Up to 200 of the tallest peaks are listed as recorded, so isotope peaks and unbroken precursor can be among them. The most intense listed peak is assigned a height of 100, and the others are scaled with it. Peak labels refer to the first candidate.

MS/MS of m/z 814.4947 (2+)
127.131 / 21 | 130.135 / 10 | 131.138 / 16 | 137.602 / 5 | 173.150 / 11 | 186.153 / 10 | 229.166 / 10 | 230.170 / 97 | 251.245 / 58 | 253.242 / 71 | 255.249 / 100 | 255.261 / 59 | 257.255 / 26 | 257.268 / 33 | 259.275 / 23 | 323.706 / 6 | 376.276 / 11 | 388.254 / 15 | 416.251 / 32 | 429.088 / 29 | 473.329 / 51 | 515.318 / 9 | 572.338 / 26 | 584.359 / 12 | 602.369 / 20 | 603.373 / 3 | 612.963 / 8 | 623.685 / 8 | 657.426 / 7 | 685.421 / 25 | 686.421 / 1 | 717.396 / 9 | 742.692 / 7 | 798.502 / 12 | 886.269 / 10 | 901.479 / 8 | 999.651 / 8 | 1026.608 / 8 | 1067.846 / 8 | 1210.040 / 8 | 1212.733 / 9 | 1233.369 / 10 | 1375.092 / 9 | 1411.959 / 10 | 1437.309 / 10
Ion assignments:
ion	m/z
whole tag	230.170
y2	473.329
b1	416.251
b3	572.338
b4	685.421
reporter	127.131
y3	602.369
reporter	131.138
a1	388.254
y3-H2O	584.359
b5	798.502
y1	376.276
reporter	130.135
b2	515.318
y4	717.396
y9	1212.733
b7	1026.608
a4	657.426
y3 13C	603.373
b4 13C	686.421
ID: [TMT6plex]-WVGIILDEPK[TMT6plex] (prob. 0.99)
Modifications: a TMT 6/10/11-plex tag on the N-terminus and a TMT 6/10/11-plex tag on K10 | Formula: C72[13C]8H128N14[15N]2O19 | Bonds covered: 9 of 9 | Precursor neutral mass: 1626.975 Da

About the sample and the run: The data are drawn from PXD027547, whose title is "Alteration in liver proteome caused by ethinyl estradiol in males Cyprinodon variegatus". This one is from Cyprinodon variegatus. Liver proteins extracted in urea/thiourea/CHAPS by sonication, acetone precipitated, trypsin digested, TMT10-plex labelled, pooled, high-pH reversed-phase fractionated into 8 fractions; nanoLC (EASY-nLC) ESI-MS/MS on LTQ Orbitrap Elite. Recorded for this sample: run type: fraction series; material: liver; sex: male; TMT mix: 5 ethinyl estradiol 100 ng/L pools and 5 solvent control (DMSO) pools; time: 7 days exposure. Digest: trypsin. Acquisition was done on LTQ Orbitrap Elite.